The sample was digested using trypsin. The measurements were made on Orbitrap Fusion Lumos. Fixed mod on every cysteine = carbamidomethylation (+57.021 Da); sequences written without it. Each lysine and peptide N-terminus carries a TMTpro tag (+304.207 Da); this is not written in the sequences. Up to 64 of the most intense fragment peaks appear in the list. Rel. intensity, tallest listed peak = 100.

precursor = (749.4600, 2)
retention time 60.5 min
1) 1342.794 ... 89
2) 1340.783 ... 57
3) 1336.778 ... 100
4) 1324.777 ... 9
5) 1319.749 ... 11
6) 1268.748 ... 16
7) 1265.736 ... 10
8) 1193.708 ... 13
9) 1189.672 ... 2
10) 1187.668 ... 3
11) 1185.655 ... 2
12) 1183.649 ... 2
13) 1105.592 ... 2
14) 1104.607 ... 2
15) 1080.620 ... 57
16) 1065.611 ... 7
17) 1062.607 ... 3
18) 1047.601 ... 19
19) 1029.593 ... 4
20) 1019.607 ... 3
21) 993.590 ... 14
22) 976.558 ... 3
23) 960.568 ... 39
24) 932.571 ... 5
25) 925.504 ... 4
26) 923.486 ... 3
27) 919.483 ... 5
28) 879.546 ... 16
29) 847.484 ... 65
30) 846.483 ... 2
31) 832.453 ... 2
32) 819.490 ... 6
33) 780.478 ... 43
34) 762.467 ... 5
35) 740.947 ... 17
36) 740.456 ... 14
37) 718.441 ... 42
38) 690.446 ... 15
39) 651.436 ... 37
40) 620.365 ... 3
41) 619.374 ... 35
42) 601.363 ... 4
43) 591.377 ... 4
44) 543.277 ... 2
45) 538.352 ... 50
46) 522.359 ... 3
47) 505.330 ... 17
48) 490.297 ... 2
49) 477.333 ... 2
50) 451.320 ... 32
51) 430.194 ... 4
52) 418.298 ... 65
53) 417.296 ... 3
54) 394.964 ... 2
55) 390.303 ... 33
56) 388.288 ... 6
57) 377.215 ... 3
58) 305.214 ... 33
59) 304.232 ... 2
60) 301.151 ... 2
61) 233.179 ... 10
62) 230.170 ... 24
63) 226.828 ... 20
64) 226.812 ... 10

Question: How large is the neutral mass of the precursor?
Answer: (m/z − 1.00728) × 2 = 1496.905 Da.

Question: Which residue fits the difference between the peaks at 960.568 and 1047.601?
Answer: A difference of 87.033 is observed; it matches serine (S), residue mass 87.032.

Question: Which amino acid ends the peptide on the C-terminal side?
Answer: K, lysine.

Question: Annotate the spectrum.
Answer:
| m/z | ion |
|---|---|
| 451.320 | y1 +K |
| 538.352 | y2 +S |
| 651.436 | y3 +L |
| 780.478 | y4 +E |
| 879.546 | y5 +V |
| 993.590 | y6 +N |
| 1080.620 | y7 +S |
| 418.298 | b1 +I |
| 505.330 | b2 +S |
| 619.374 | b3 +N |
| 718.441 | b4 +V |
| 847.484 | b5 +E |
| 960.568 | b6 +L |
| 1047.601 | b7 +S |
| 762.467 | y4-H2O |
| 976.558 | y6-NH3 |
| 1062.607 | y7-H2O |
| 601.363 | b3-H2O |
| 1029.593 | b7-H2O |
| 390.303 | a1 |
| 477.333 | a2 |
| 591.377 | a3 |
| 690.446 | a4 |
| 819.490 | a5 |
| 932.571 | a6 |
| 1019.607 | a7 |
| 740.456 | precursor-H2O²⁺ |
| 740.947 | precursor-NH3²⁺ |
| 301.151 | int(SNV) |
| 430.194 | int(SNVE) |
| 305.214 | tag ion |

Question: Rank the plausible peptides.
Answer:
* ISNVELSK | 99%

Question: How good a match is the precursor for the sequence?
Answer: Expected m/z 749.4602; deviation -0.3 ppm.